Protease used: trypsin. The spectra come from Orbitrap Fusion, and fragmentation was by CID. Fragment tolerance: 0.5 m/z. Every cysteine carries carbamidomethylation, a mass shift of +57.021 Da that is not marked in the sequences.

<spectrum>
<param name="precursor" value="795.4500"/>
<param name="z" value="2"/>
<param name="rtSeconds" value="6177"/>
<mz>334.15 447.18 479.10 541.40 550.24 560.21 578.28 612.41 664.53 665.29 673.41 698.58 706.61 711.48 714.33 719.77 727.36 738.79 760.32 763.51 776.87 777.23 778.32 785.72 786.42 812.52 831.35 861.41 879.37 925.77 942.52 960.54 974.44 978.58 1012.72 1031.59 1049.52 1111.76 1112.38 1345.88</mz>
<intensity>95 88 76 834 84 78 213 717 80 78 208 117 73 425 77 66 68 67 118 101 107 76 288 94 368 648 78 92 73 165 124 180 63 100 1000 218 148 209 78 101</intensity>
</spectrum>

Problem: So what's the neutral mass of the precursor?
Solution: Evaluating 2 × (m/z − 1.00728) gives 1588.885 Da.

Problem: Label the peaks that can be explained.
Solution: 1012.72 = y10, 541.40 = y5, 612.41 = y6, 812.52 = y8, 711.48 = y7, 786.42 = precursor-H2O(2+), 778.32 = b7, 1031.59 = b10-H2O, 578.28 = b5, 1111.76 = y11, 673.41 = y13(2+), 960.54 = b9-H2O, 925.77 = y9, 1049.52 = b10, 760.32 = b7-H2O, 1345.88 = y13, 978.58 = b9, 861.41 = b8-H2O, 550.24 = a5, 664.53 = y13-H2O(2+), 665.29 = b6, 560.21 = b5-H2O, 479.10 = b4, 879.37 = b8, 738.79 = y14(2+)

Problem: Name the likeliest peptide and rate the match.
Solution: LMSM(+15.99)VSLTVAPLLAK - 0.98

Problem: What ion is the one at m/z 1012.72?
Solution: m/z 1012.72 is identified as y10, representing the last 10 residues (SLTVAPLLAK), charge 1+.

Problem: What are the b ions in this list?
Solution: b4, b5, b6, b7, b8, b9 and b10.